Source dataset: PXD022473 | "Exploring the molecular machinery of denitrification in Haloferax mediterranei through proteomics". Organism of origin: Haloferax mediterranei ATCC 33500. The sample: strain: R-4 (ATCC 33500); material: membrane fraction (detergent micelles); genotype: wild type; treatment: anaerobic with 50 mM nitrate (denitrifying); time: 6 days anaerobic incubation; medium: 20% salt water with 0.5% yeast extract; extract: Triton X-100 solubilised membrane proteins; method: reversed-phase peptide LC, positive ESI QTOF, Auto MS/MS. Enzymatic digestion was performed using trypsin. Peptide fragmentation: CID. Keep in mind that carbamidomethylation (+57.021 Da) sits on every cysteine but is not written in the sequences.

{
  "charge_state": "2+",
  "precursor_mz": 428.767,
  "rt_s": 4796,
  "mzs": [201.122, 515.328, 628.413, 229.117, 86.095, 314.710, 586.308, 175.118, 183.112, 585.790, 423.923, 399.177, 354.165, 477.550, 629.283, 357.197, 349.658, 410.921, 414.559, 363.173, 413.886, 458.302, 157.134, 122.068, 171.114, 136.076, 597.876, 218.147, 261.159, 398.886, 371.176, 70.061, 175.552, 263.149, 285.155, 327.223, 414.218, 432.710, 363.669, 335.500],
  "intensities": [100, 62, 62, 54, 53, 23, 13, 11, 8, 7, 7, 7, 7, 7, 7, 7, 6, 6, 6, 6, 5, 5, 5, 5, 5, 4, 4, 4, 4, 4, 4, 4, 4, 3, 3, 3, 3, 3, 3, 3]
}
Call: DILGGLLR
Match probability: 0.95
Modifications: none
Calculated mass: 855.5178 Da
Matched intensity: 69%
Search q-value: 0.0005
Source protein: Histidine--tRNA ligase (hisS, I3R5X3)
Position in protein: 164-171
Taxon: Haloferax mediterranei
Fragment annotation: 86.10 [imm(L/I)], 171.11 [internal-LG], 175.12 [y1+], 201.12 [a2+], 229.12 [b2+], 314.71 [y6++], 458.30 [y4+], 515.33 [y5+], 628.41 [y6+]